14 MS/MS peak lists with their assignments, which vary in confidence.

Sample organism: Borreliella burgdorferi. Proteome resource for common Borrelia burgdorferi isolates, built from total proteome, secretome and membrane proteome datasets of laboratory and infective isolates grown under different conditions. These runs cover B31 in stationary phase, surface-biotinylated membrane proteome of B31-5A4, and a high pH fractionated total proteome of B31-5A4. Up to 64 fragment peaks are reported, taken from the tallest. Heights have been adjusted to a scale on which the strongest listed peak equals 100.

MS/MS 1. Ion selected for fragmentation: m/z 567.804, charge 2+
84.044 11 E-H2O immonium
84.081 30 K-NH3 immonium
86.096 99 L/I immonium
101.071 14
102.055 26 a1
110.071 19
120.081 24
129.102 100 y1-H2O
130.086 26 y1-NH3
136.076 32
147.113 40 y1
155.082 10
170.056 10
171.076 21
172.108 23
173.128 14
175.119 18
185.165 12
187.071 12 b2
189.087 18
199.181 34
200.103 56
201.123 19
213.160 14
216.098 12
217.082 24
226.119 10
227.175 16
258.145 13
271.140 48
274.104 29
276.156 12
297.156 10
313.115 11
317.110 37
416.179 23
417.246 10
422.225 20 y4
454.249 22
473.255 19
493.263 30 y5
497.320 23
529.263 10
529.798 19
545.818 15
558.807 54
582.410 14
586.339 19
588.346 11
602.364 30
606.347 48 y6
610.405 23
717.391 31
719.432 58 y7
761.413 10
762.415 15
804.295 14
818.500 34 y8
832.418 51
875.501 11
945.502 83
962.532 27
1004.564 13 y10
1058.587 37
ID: [+42.0106]-SGEVILATSSK with an M+1 precursor
Confidence: probable
Monoisotopic mass: 1132.5976 Da | Matched intensity: 33%

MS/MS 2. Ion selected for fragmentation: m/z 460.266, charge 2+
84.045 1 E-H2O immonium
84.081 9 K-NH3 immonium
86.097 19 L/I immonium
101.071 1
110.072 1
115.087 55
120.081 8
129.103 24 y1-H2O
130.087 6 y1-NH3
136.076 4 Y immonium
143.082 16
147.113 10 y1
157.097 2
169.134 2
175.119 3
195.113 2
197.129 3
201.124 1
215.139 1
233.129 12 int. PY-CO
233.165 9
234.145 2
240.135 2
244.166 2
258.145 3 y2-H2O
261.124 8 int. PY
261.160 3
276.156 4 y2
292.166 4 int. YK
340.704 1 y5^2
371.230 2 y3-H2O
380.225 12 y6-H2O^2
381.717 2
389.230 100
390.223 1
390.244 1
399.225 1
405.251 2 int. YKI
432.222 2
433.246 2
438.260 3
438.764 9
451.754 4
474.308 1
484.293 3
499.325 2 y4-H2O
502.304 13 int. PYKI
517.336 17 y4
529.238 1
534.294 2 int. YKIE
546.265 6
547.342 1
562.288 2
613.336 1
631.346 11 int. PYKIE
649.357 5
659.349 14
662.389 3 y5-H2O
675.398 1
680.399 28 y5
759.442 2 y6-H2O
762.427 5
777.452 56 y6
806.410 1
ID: [+42.0106]-VPYKIEK with an M+1 precursor
Confidence: probable
Monoisotopic mass: 917.5222 Da | Matched intensity: 48%

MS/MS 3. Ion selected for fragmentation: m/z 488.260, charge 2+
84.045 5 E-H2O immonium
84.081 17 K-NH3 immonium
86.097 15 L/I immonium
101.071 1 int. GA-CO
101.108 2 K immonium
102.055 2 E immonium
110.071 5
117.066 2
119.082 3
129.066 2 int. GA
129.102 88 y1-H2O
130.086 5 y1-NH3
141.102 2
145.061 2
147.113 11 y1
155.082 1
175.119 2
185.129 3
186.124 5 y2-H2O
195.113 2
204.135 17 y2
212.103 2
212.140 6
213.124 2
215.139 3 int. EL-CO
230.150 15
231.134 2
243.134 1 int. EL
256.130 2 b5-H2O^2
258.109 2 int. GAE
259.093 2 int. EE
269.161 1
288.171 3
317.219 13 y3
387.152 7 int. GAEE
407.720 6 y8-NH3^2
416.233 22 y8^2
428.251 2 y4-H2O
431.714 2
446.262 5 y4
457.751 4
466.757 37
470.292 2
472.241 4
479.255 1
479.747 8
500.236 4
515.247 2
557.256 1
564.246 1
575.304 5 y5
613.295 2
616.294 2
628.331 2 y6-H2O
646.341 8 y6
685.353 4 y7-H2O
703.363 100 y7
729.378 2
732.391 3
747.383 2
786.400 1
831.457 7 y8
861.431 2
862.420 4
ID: [+42.0106]-TKGAEELGK with an M+1 precursor
Confidence: probable
Monoisotopic mass: 973.5080 Da | Matched intensity: 72%

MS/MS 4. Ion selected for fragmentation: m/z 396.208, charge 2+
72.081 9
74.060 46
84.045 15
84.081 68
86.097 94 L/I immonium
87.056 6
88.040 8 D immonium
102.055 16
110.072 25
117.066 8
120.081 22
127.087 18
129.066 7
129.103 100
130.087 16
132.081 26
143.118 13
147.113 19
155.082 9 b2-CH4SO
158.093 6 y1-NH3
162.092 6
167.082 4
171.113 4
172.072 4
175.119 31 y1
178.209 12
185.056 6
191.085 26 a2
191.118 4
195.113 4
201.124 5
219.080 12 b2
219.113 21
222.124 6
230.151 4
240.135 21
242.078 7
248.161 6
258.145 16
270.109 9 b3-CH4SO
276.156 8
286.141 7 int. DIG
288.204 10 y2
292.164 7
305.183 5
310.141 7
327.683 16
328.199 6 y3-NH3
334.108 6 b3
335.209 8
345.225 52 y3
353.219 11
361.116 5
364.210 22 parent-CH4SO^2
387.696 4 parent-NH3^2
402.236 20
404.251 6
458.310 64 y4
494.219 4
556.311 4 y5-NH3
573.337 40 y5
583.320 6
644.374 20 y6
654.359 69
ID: M[+15.9949]ADIGIR
Confidence: confident
Monoisotopic mass: 790.4007 Da | Matched intensity: 38%

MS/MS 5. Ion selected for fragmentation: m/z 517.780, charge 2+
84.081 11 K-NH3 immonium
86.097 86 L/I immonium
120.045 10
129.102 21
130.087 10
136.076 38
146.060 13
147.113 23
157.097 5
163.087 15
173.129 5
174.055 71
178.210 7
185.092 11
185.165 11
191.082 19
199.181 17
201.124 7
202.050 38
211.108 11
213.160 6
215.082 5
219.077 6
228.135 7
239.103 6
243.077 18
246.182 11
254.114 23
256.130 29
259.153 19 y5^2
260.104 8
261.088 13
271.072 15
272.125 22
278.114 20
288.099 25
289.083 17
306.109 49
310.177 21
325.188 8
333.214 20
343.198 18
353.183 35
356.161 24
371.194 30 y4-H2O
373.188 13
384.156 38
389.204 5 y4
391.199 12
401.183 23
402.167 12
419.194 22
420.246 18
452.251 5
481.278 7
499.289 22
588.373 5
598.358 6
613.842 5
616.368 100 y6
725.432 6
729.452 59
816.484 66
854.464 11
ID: RN[+0.9840]FVKALN[+0.9840]A
Confidence: probable
Monoisotopic mass: 1033.5556 Da | Matched intensity: 19%

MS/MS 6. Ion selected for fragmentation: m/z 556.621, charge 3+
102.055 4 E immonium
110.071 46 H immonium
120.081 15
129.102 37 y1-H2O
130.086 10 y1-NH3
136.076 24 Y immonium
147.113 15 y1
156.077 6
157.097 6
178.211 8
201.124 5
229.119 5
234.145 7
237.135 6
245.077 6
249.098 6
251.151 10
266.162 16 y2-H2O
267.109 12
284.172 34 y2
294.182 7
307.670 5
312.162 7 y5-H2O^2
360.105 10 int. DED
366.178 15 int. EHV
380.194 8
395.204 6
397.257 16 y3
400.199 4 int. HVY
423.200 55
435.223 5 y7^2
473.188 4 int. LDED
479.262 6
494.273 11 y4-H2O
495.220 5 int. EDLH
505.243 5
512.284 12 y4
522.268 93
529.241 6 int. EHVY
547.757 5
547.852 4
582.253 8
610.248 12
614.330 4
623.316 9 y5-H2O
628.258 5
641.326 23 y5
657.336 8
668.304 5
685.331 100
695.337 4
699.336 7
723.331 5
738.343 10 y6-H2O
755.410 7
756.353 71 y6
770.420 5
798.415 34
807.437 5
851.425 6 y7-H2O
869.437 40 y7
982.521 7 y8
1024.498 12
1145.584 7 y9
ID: [+42.0106]-IEHVYILDEDLHK with an M+2 precursor
Confidence: confident
Monoisotopic mass: 1664.8410 Da | Matched intensity: 47%

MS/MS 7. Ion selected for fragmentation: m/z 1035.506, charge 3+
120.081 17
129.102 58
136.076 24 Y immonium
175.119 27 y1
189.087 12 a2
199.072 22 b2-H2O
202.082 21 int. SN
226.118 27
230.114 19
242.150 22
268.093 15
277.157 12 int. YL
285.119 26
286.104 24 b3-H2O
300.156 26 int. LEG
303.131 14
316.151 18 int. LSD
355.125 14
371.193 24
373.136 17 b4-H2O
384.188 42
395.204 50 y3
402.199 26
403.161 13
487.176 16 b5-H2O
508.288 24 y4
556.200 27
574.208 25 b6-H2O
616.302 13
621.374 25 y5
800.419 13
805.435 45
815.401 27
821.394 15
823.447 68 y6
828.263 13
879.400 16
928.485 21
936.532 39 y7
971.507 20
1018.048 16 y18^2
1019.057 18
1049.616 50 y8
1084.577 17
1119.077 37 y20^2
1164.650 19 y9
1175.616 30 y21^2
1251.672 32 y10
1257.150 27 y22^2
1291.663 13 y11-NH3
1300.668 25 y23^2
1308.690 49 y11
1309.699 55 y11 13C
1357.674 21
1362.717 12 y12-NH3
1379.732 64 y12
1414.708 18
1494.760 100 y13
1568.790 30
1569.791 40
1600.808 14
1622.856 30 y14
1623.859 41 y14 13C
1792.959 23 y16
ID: ESSSNSYLSDLEGLKDAGSDLIW[+15.9949]LIGYR
Confidence: confident
Monoisotopic mass: 3103.4986 Da | Matched intensity: 61%

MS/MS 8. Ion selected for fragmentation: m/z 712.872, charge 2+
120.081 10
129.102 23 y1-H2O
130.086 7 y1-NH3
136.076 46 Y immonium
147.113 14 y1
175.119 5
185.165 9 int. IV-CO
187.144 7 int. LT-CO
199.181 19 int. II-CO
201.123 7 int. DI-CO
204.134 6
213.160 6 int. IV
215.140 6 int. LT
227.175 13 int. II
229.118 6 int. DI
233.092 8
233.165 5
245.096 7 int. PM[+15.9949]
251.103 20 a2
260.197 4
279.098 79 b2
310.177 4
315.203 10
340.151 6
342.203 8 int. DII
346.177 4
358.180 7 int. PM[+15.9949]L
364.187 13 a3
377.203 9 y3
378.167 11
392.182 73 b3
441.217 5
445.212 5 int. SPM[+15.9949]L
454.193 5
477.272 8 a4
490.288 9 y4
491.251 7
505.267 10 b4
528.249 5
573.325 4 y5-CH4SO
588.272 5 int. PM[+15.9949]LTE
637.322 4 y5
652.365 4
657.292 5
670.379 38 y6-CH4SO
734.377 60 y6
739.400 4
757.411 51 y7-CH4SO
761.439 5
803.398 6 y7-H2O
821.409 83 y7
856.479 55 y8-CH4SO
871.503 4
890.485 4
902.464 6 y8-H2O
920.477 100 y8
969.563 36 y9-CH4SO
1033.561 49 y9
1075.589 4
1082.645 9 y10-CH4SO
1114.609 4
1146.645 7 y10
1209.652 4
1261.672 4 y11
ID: YDIIVSPM[+15.9949]LTEK
Confidence: confident
Monoisotopic mass: 1423.7269 Da | Matched intensity: 87%

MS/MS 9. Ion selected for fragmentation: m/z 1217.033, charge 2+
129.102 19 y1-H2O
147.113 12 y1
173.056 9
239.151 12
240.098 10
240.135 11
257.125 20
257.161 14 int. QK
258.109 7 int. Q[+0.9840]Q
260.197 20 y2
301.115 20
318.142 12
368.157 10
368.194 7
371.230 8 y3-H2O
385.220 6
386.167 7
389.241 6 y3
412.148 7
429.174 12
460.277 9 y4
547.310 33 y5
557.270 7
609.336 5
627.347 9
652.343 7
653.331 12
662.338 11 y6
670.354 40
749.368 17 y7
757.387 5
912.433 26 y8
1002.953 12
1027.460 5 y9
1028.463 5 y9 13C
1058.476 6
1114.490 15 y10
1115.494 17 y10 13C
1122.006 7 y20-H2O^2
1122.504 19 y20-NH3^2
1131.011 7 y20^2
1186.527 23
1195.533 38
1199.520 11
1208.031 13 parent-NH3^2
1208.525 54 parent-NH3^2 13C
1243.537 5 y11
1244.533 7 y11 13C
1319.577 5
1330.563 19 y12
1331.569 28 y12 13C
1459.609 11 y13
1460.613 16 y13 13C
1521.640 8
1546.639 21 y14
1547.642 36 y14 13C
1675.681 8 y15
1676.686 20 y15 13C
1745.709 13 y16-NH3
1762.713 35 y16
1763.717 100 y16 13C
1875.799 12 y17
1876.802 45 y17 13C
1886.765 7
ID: [+42.0106]-EQ[+0.9840]QKISESESESDYSDSAEIK with an M+1 precursor
Confidence: likely
Not ruled out: [+42.0106]-EQQ[+0.9840]KISESESESDYSDSAEIK with an M+1 precursor, unlikely

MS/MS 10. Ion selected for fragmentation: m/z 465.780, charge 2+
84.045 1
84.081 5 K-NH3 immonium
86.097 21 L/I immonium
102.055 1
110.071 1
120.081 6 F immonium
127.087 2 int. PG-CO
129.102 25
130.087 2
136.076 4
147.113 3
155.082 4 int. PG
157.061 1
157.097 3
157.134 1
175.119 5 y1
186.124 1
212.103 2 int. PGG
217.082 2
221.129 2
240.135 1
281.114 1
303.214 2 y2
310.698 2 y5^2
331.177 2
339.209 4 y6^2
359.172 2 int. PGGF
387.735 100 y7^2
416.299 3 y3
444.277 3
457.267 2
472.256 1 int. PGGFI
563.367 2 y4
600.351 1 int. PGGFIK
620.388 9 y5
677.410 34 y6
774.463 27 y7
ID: [+42.0106]-IPGGFIKR with an M+1 precursor
Confidence: probable
Monoisotopic mass: 928.5494 Da | Matched intensity: 80%

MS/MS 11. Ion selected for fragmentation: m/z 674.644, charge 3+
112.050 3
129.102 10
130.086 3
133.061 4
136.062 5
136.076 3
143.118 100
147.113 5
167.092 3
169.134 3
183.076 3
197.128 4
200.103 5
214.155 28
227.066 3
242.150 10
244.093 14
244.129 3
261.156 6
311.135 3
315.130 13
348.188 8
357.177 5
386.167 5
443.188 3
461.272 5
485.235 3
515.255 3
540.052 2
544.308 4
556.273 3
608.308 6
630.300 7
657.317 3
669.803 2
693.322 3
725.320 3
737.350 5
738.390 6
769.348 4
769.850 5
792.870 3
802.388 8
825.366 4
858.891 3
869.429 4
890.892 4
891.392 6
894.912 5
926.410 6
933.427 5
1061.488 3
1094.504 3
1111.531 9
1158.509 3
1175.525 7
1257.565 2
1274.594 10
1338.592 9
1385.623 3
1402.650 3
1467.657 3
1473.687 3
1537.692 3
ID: none found

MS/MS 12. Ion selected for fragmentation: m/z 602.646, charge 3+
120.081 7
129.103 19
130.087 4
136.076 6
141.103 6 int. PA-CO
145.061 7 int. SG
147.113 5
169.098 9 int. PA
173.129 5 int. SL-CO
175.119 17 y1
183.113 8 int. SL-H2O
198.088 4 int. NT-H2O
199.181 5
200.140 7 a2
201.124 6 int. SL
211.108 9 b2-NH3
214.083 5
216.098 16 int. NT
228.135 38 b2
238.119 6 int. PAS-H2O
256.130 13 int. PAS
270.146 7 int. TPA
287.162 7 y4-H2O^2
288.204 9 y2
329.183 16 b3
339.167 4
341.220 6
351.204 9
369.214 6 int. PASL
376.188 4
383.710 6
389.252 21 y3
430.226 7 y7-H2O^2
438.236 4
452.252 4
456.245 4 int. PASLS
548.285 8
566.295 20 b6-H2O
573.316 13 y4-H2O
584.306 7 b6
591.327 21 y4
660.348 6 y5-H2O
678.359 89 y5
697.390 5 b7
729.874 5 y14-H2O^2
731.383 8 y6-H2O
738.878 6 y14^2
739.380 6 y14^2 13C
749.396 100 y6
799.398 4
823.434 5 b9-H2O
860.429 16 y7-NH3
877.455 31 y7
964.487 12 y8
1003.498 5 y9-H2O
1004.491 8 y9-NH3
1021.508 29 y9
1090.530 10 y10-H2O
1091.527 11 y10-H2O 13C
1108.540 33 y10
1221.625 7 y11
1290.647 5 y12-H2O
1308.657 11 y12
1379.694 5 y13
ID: INTPASLSGSQASW[+15.9949]TLR with an M+1 precursor
Confidence: confident
Monoisotopic mass: 1803.9115 Da | Matched intensity: 88%

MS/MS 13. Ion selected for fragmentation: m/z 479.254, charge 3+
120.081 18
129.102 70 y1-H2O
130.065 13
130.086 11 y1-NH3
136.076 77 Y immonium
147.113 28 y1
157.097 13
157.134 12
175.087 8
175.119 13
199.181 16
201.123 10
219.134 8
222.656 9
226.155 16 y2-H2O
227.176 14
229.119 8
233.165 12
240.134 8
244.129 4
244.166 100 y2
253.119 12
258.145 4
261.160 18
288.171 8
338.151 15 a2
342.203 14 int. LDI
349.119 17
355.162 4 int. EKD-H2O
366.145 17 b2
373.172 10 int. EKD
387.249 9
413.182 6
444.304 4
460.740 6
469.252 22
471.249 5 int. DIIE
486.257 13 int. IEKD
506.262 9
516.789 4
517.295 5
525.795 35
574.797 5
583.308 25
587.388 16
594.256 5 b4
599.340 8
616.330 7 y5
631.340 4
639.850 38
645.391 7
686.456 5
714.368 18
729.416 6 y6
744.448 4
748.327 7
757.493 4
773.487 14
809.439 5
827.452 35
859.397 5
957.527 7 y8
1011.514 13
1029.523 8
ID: YW[+15.9949]LDIIEKDPK
Confidence: confident
Monoisotopic mass: 1434.7395 Da | Matched intensity: 43%

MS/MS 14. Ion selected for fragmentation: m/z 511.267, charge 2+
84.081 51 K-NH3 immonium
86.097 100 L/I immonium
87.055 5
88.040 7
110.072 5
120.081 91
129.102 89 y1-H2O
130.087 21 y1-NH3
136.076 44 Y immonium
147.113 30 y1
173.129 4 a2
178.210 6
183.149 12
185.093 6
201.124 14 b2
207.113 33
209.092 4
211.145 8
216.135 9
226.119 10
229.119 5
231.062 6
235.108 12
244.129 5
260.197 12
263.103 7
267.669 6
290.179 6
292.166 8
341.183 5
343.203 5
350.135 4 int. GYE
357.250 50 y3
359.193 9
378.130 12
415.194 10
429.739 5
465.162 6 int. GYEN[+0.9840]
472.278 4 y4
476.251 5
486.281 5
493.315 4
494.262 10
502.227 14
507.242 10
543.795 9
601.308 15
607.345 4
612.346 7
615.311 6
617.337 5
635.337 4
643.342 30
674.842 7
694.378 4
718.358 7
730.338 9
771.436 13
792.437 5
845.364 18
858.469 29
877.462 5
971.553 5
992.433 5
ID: VTGYEN[+0.9840]IPK
Confidence: probable
Not ruled out: VTGYEN[+0.9840]PIK, unlikely
The order of two neighbouring residues is in doubt.
Monoisotopic mass: 1020.5128 Da | Matched intensity: 44%